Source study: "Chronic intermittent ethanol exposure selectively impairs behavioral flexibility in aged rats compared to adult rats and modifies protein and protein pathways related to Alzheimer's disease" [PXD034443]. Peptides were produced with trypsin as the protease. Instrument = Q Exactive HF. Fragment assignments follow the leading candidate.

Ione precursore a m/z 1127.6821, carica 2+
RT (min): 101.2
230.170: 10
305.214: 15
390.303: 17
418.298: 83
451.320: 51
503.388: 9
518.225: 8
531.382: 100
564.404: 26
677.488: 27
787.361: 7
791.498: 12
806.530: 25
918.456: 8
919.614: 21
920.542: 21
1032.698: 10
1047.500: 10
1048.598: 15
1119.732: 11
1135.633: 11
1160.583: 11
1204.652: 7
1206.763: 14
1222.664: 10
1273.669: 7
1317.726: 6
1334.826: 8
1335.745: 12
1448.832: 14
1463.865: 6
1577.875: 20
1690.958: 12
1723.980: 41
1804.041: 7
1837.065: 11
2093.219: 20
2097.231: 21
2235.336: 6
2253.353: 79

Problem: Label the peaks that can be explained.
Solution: 305.214 (intact tag); 390.303 (a1); 418.298 (b1); 451.320 (y1); 503.388 (a2); 518.225 (int PYEQ); 531.382 (b2); 564.404 (y2); 677.488 (y3); 791.498 (b4); 806.530 (y4); 919.614 (y5); 920.542 (b5); 1032.698 (y6); 1048.598 (b6); 1119.732 (y7); 1135.633 (b7); 1204.652 (b8-H2O); 1206.763 (y8); 1222.664 (b8); 1317.726 (b9-H2O); 1334.826 (y9); 1335.745 (b9); 1448.832 (b10); 1463.865 (y10); 1577.875 (b11); 1690.958 (b12); 1723.980 (y12); 1804.041 (b13); 1837.065 (y13)

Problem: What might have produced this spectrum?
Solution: [+304.2071]-LLPYEQSSLLELIK[+304.2071]
Assignment confidence: high

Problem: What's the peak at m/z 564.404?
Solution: Peak m/z 564.404 -> y2: the last 2 residues (IK), charge 1+.

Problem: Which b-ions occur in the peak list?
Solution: b1, b2, b4, b5, b6, b7, b8, b9, b10, b11, b12 and b13.